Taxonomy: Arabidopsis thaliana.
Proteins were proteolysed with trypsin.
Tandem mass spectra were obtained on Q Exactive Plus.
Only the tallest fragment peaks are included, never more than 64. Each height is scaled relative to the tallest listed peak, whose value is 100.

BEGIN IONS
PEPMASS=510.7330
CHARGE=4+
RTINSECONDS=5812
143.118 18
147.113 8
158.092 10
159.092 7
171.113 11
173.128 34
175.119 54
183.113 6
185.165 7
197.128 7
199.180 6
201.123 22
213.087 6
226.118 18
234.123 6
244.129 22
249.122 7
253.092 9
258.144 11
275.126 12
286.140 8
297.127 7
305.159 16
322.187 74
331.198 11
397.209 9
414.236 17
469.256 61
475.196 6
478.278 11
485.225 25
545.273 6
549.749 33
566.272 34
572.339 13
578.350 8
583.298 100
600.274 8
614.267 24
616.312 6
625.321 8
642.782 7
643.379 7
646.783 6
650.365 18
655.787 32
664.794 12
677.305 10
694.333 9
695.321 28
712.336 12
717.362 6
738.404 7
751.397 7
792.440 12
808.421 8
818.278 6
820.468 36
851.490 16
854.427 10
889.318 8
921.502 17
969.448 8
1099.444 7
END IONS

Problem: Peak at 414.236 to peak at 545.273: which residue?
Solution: Spacing 131.037 -> methionine (M), residue mass 131.040.

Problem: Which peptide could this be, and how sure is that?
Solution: KDGLMATHDEETENFFR (confidence 99%)

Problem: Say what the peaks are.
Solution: y1 = 175.119, y2 = 322.187, y3 = 469.256, y4 = 583.298, y5 = 712.336, b2 = 244.129, b4 = 414.236, b5 = 545.273, b6 = 616.312, b7 = 717.362, b8 = 854.427, b9 = 969.448, b9^2 = 485.225, b10^2 = 549.749, b11^2 = 614.267, b12^2 = 664.794, y1-17 = 158.092, y2-17 = 305.159, y4-17 = 566.272, y5-18 = 694.333, y5-17 = 695.321, b2-18 = 226.118, b4-17 = 397.209, b12-18^2 = 655.787, internal GL-28 = 143.118, internal GL = 171.113, internal HD = 253.092, internal DGL = 286.140

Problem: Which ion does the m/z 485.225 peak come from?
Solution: m/z 485.225: b9^2, the first 9 residues (KDGLMATHD), charge 2+.

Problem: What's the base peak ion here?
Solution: The ion y4 accounts for m/z 583.298: the last 4 residues (NFFR), charge 1+.